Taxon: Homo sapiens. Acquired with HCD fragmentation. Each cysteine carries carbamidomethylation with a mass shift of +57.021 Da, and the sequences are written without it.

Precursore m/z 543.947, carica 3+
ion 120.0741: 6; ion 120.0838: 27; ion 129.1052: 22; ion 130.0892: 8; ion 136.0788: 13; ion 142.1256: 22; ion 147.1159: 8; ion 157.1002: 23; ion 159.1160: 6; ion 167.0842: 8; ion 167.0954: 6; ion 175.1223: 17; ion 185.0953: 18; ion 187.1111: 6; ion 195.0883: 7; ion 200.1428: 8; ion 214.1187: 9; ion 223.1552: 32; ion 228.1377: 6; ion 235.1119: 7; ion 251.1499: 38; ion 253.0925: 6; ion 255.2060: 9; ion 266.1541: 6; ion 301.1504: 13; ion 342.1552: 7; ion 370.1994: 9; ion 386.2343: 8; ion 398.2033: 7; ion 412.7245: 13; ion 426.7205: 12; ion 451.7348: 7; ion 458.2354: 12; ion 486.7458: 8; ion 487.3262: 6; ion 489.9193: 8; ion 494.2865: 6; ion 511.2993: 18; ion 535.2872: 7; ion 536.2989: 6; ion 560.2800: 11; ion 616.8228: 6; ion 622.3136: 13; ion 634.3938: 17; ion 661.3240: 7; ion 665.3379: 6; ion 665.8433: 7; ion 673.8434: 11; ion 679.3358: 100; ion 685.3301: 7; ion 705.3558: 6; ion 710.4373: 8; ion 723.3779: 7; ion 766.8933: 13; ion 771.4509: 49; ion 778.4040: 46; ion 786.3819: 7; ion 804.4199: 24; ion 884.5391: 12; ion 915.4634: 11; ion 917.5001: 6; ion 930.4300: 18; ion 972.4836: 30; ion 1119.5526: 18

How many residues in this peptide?
Residues: 16.

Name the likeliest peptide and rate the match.
PSVNLFGHVGSTTASR (confidence 0.99)

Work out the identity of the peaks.
y3²⁺: 167.0954
int GH: 195.0883
int VN: 214.1187
int SVN: 301.1504
int FGH: 342.1552
b4: 398.2033
b8²⁺: 426.7205
y9²⁺: 458.2354
y10²⁺: 486.7458
y5: 535.2872
y11²⁺: 560.2800
y12²⁺: 616.8228
y6: 622.3136
y7-H2O: 661.3240
y13²⁺: 673.8434
y7: 679.3358
y14²⁺: 723.3779
y15²⁺: 766.8933
y8: 778.4040
y9: 915.4634
y10: 972.4836
y11: 1119.5526

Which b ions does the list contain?
b4 and b8.